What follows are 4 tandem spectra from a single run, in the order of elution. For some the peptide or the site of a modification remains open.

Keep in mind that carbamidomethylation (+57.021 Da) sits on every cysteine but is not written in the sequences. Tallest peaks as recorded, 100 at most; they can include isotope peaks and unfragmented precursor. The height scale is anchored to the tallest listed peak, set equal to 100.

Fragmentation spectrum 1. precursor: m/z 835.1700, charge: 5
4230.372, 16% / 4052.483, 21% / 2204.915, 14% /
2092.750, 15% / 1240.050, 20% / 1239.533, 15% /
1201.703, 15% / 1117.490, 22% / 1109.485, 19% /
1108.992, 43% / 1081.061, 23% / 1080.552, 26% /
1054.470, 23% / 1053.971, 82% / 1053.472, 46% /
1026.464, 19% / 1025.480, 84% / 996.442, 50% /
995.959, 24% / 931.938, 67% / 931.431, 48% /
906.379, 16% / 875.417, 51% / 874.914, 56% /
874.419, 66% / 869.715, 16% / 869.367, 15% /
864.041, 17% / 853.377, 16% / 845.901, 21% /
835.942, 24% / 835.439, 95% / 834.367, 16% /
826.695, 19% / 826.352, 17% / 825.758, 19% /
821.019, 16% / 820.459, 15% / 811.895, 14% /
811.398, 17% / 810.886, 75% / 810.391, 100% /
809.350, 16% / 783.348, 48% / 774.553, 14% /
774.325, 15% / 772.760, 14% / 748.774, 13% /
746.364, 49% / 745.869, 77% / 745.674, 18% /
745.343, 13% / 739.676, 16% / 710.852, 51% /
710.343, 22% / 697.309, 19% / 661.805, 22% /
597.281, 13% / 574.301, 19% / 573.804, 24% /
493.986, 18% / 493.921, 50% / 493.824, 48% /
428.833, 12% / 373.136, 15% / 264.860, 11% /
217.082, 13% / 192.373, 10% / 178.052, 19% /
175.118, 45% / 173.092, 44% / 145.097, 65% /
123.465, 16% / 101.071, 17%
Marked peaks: 175.12 (y1), 573.80 (y10++), 710.34 (y13++), 745.87 (y14++), 810.39 (y15++), 845.90 (y16++), 874.42 (y17++), 931.43 (y18++), 995.96 (y19++), 1053.47 (y20++), 1117.49 (y21++), 745.34 (y21+++), 1239.53 (y23++), 869.37 (y24+++), 173.09 (b2), 1025.48 (b10), 597.28 (b12++), 661.81 (b13++), 783.35 (b15++), 1108.99 (y21-NH3++), 774.33 (b15-H2O++), 145.10 (a2), 373.14 (internal-ENE), 101.07 (immonium Q), 574.30 (y10++ iso1), 745.67 (y21+++ iso1), 746.36 (y14++ iso1), 810.89 (y15++ iso1), 874.91 (y17++ iso1), 875.42 (y17++ iso2), 931.94 (y18++ iso1), 1053.97 (y20++ iso1), 1054.47 (y20++ iso2), 1109.49 (y21-NH3++ iso1)
Sequences that fit:
1) TAMSTPHVAEPAENEQDEQDENGAEASADLRADAMAKDR as its M+1 isotope, likely
2) TAMSTPHVAEPAENEQ[Deamidated]DEQDENGAEASADLRADAMAKDR, long shot

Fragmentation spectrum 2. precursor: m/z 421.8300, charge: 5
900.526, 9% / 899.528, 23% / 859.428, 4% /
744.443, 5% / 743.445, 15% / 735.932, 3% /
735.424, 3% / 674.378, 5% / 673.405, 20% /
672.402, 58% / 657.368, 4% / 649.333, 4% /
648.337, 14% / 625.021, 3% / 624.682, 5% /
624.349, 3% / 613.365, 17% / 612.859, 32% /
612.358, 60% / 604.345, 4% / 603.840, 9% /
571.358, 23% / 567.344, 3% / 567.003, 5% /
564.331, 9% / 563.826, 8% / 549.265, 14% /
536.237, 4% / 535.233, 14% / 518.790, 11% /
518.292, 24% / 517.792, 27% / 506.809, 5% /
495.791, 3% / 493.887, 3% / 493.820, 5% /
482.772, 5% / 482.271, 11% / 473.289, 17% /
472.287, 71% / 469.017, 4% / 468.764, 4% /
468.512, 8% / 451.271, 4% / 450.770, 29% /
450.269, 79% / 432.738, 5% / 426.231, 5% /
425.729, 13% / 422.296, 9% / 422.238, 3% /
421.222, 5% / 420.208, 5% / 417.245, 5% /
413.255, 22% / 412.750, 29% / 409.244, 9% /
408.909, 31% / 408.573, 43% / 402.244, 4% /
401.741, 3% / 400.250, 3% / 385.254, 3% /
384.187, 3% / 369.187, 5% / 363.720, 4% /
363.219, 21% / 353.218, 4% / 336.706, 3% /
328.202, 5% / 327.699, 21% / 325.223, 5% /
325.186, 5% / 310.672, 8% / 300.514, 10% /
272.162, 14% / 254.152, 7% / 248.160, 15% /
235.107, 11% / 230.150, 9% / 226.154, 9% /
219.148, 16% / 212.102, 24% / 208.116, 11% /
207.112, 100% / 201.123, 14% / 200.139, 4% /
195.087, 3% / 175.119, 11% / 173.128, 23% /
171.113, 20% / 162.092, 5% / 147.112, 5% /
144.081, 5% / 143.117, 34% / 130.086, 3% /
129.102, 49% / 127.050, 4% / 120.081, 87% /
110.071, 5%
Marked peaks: 175.12 (y1), 417.25 (y3), 674.38 (y5), 401.74 (y6++), 899.53 (y7), 450.27 (y7++), 300.51 (y7+++), 506.81 (y8++), 563.83 (y9++), 612.36 (y10++), 408.57 (y10+++), 735.42 (y12++), 567.00 (y14+++), 624.35 (y16+++), 235.11 (b2), 603.84 (y10-NH3++), 207.11 (a2), 325.19 (internal-PNL), 422.24 (internal-PNLP), 472.29 (internal-KFVP), 120.08 (immonium F), 208.12 (a2 iso1), 408.91 (y10+++ iso1), 409.24 (y10+++ iso2), 450.77 (y7++ iso1), 451.27 (y7++ iso2), 473.29 (internal-KFVP iso1), 564.33 (y9++ iso1), 604.35 (y10-NH3++ iso1), 612.86 (y10++ iso1), 613.37 (y10++ iso2), 624.68 (y16+++ iso1), 625.02 (y16+++ iso2), 735.93 (y12++ iso1), 900.53 (y7 iso1)
Sequences that fit:
1) SFGDTKFVPNLPKEKLER, very likely
Chemical formula: C96H153N25O28
Theoretical neutral mass: 2104.1317 Da

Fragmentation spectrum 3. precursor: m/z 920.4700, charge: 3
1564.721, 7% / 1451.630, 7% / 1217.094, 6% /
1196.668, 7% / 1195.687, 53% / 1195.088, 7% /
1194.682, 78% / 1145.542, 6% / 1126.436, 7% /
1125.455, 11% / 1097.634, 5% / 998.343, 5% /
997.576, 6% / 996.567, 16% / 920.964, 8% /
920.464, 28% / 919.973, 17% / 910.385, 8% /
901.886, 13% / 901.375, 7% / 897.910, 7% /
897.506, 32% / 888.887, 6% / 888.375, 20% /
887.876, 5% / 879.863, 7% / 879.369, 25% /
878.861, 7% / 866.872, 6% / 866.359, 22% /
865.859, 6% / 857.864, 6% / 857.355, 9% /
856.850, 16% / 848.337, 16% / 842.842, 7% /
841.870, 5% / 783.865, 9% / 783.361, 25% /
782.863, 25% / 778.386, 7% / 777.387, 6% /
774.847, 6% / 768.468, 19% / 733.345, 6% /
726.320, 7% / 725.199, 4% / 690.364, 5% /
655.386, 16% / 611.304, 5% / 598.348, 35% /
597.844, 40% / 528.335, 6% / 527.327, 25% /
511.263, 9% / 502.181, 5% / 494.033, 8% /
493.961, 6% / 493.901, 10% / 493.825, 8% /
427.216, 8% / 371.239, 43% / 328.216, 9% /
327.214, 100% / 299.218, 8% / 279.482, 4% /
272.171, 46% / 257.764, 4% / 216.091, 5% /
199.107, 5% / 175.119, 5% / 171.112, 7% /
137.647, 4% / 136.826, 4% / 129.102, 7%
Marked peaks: 175.12 (y1), 272.17 (y2), 371.24 (y3), 527.33 (y5), 655.39 (y6), 768.47 (y7), 897.51 (y8), 996.57 (y9), 1097.63 (y10), 1194.68 (y11), 597.84 (y11++), 327.21 (b3), 511.26 (b10++), 611.30 (b12++), 1451.63 (b14), 726.32 (b14++), 1564.72 (b15), 782.86 (b15++), 299.22 (a3), 171.11 (internal-AV), 199.11 (internal-PT), 427.22 (internal-DLPT), 328.22 (b3 iso1), 528.34 (y5 iso1), 598.35 (y11++ iso1), 783.36 (b15++ iso1), 783.87 (b15++ iso2), 997.58 (y9 iso1), 1195.69 (y11 iso1)
Sequences that fit:
1) RAVPPNNSNAAEDDLPTVELQGVVPR as its M+1 isotope, very likely
Chemical formula: C117H192N36O41
Theoretical neutral mass: 2757.4046 Da

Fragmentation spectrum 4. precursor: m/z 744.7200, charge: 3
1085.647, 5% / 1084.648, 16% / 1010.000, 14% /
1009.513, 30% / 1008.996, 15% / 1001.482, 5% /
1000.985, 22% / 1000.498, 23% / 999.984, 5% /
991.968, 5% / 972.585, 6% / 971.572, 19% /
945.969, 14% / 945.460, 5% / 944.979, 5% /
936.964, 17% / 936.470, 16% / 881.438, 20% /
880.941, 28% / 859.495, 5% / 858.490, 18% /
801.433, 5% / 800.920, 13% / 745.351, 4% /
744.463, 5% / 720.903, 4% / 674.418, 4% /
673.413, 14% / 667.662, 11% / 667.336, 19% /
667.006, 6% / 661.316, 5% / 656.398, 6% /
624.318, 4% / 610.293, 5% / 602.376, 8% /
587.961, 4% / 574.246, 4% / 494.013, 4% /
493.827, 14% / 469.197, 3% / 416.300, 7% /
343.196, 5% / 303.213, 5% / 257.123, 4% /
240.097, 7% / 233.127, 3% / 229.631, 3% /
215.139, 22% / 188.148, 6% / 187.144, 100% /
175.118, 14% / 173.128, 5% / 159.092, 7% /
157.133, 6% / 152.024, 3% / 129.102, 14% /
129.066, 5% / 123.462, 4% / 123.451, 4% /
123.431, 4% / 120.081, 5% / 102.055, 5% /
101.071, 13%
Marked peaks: 175.12 (y1), 303.21 (y2), 416.30 (y3), 602.38 (y4), 673.41 (y5), 858.49 (y7), 971.57 (y8), 1084.65 (y9), 656.40 (y11++), 720.90 (y12++), 800.92 (y13++), 880.94 (y14++), 944.98 (y15++), 1009.00 (y16++), 215.14 (b2), 343.20 (b3), 936.47 (y15-NH3++), 999.98 (y16-H2O++), 1000.50 (y16-NH3++), 187.14 (a2), 257.12 (internal-QQ), 101.07 (immonium Q), 102.06 (immonium E), 159.09 (immonium W), 188.15 (a2 iso1), 674.42 (y5 iso1), 859.50 (y7 iso1), 881.44 (y14++ iso1), 936.96 (y15-NH3++ iso1), 1085.65 (y9 iso1)
Sequences that fit:
1) TIQQCCENILLNAAWLKR as its M+1 isotope, very likely
Chemical formula: C96H159N29O28S2
Theoretical neutral mass: 2230.1351 Da

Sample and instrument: The sample was sourced from Homo sapiens. The sample: clinical group: acute myeloid leukemia; method: Q Exactive LC-MS/MS. Digestion: trypsin. Method used for fragmentation: HCD.